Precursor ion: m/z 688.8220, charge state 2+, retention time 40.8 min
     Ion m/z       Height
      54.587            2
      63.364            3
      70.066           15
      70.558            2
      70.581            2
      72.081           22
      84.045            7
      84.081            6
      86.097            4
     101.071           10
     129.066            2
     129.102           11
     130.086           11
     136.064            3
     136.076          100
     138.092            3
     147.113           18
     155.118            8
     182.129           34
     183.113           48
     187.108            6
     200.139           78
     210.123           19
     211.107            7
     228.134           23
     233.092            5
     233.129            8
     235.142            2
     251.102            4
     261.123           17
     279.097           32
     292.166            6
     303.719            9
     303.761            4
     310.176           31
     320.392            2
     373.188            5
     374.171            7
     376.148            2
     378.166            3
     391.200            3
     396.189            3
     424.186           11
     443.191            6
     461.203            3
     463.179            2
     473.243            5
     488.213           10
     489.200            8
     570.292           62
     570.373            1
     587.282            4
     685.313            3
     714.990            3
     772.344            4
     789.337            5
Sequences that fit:
#1 QVYDVSDPYYK - 0.99
Calculated monoisotopic mass: 1375.6296 Da
Precursor error: -0.1 ppm
Share of listed intensity explained: 79%
Cleavages seen: 8 of 10
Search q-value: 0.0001
Order not fixed by the main ion series: Q1-V2, D4-V5
Marked peaks:
m/z 136.08: immonium Y
m/z 200.14: a2
m/z 570.29: y4
m/z 279.10: internal YD
m/z 310.18: y2
m/z 228.13: b2
m/z 72.08: immonium V
m/z 210.12: b2-H2O
m/z 147.11: y1
m/z 261.12: internal PY
m/z 70.07: immonium P
m/z 424.19: internal PYY
m/z 129.10: y1-H2O
m/z 130.09: y1-NH3
m/z 488.21: b4-H2O
m/z 101.07: a1
m/z 489.20: b4-NH3
m/z 233.13: internal PY-CO
m/z 374.17: b3-NH3
m/z 84.05: immonium Q-NH3
m/z 211.11: b2-NH3
m/z 292.17: y2-H2O
m/z 187.11: internal VS
m/z 84.08: immonium K-NH3
m/z 789.34: b7-H2O
m/z 473.24: y3
m/z 373.19: b3-H2O
m/z 772.34: y6
m/z 251.10: internal YD-CO
m/z 587.28: b5-H2O
m/z 378.17: y6-NH3²⁺
m/z 685.31: y5
m/z 391.20: b3
m/z 463.18: internal SDPY
m/z 376.15: internal DPY

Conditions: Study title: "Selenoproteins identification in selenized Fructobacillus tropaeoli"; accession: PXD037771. This sample is of Fructobacillus tropaeoli origin. Recorded for this sample: strain: CRL 2034; material: cell-free extract; medium: MRSf; time: 24 h growth; extract: size-exclusion chromatography selenium peak fraction, trypsin digest. Proteolysis was carried out with trypsin. Acquisition: HCD on Q Exactive HF.